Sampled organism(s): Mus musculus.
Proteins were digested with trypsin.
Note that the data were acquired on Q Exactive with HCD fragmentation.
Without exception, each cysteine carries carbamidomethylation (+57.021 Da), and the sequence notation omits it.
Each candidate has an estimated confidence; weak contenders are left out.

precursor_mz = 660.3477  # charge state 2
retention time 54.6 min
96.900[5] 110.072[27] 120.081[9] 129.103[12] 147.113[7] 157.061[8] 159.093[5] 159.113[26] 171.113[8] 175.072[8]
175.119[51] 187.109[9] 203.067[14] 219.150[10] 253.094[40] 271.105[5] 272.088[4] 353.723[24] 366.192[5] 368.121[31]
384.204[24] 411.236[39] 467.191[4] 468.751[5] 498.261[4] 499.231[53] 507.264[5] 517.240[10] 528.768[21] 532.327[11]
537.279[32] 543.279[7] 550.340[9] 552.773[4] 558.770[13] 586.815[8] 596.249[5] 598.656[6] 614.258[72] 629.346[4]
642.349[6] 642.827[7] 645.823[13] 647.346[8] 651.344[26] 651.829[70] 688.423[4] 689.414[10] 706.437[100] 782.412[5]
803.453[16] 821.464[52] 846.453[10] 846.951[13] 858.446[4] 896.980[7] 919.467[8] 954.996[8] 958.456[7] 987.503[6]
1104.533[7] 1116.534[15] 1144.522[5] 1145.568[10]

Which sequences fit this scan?
1. FVHDN(+0.98)YVIRR (99%)

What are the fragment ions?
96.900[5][n/a] 110.072[27][imm H] 120.081[9][imm F] 129.103[12][n/a] 147.113[7][n/a] 157.061[8][n/a] 159.093[5][n/a] 159.113[26][n/a] 171.113[8][n/a] 175.072[8][n/a]
175.119[51][y1] 187.109[9][n/a] 203.067[14][n/a] 219.150[10][a2] 253.094[40][HD internal] 271.105[5][n/a] 272.088[4][n/a] 353.723[24][y5++] 366.192[5][b3-H2O] 368.121[31][HDN(+0.98) internal]
384.204[24][b3] 411.236[39][y6++] 467.191[4][VHDN(+0.98) internal] 468.751[5][y7++] 498.261[4][n/a] 499.231[53][b4] 507.264[5][n/a] 517.240[10][n/a] 528.768[21][y8-NH3++] 532.327[11][YVIR internal]
537.279[32][y8++] 543.279[7][n/a] 550.340[9][n/a] 552.773[4][n/a] 558.770[13][n/a] 586.815[8][y9++] 596.249[5][b5-H2O] 598.656[6][n/a] 614.258[72][b5] 629.346[4][n/a]
642.349[6][n/a] 642.827[7][n/a] 645.823[13][n/a] 647.346[8][n/a] 651.344[26][prec-H2O++] 651.829[70][prec-NH3++] 688.423[4][n/a] 689.414[10][y5-NH3] 706.437[100][y5] 782.412[5][n/a]
803.453[16][n/a] 821.464[52][y6] 846.453[10][n/a] 846.951[13][n/a] 858.446[4][n/a] 896.980[7][n/a] 919.467[8][y7-NH3] 954.996[8][n/a] 958.456[7][n/a] 987.503[6][n/a]
1104.533[7][n/a] 1116.534[15][n/a] 1144.522[5][n/a] 1145.568[10][b9]

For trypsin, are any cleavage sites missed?
The peptide has 1, after R9.